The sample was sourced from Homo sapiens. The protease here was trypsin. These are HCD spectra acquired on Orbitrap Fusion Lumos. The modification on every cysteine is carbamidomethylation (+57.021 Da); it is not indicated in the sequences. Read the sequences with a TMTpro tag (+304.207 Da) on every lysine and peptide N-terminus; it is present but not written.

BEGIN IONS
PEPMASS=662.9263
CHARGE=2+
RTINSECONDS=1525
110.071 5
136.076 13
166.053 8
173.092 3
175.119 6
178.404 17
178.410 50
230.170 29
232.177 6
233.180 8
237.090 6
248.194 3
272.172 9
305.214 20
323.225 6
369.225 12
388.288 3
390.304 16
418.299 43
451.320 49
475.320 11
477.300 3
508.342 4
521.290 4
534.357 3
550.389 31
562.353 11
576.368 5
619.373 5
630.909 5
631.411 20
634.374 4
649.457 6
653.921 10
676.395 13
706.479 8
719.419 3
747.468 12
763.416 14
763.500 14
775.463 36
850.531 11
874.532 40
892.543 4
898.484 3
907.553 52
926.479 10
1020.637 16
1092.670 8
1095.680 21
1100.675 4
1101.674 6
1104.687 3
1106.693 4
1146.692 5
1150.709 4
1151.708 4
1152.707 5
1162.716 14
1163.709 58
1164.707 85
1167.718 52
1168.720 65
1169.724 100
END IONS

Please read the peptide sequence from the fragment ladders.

The precursor ion at m/z 662.9263 carries charge 2+, so its neutral mass is 1323.838 Da.

y ladder as read from the C-terminus, with water plus a proton (19.018) as the base:
y1 451.320: +432.302 = K(+304.21)
y2 550.389: +99.069 = V
y3 649.457: +99.068 = V
y4 706.479: +57.022 = G
y5 763.500: +57.021 = G
y6 850.531: +87.031 = S
y7 907.553: +57.022 = G
Difference between MH+ and the last y ion: 417.29 = L/I with the terminal +304.21

b series | from N-terminus | start H+ (1.007):
b1 418.299: +417.292 = L/I with the terminal +304.21
b2 475.320: +57.021 = G
b3 562.353: +87.033 = S
b4 619.373: +57.020 = G
b5 676.395: +57.022 = G
b6 775.463: +99.068 = V
b7 874.532: +99.069 = V
Between the last b ion and the whole peptide (MH+ - H2O): 432.30 = K(+304.21)

The peptide in the match is LGSGGVVK, at 1323.837 Da by calculation. Telling L from I takes more than these masses.

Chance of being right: 99%
Matched peaks:
305.214 tag ion
390.304 a1
418.299 b1
451.320 y1
475.320 b2
534.357 a3
550.389 y2
562.353 b3
619.373 b4
649.457 y3
653.921 p-H2O++
676.395 b5
706.479 y4
747.468 a6
763.500 y5
775.463 b6
850.531 y6
874.532 b7
907.553 y7